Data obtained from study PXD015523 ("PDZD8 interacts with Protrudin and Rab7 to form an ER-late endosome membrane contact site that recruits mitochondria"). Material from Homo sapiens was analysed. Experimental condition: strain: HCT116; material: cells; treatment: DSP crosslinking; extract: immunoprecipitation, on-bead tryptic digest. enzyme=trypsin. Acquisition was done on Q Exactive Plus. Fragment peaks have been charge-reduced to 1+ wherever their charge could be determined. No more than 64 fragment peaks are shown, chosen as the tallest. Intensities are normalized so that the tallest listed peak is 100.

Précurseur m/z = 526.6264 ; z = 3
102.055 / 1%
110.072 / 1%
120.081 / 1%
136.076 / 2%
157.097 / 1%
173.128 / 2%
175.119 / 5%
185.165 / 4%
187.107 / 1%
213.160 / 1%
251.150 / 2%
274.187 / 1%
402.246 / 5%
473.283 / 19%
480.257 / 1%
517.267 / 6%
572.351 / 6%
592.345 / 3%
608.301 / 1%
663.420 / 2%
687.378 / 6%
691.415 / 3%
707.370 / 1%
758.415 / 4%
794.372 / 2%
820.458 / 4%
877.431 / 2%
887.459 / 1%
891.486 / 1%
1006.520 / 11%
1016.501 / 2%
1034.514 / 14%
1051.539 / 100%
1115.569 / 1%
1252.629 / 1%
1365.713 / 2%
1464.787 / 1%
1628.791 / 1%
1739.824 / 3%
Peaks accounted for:
- y1 +R, 175.119
- y2 +V, 274.187
- y3 +Q, 402.246
- y4 +A, 473.283
- y5 +V, 572.351
- y6 +D, 687.378
- y7 +A, 758.415
- y8 +E, 887.459
- y10 +EV, 1115.569
- y11 +H, 1252.629
- y12 +L, 1365.713
- y13 +V, 1464.787
- b2 +IV, 213.160
- b5 +LHE, 592.345
- b6 +V, 691.415
- b7 +E, 820.458
- b8 +A, 891.486
- b9 +D, 1006.520
- a2, 185.165
- a6, 663.420
- imm. E, 102.055
- imm. H, 110.072
Proposed peptide: IVLHEVEADVAQVR
Probability correct: 0.99
Could also be: none
Chemical formula: C69H116N20O22; Monoisotopic mass: 1576.8573 Da; Intensity explained: 37%; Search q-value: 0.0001; Stretches of unproven order: none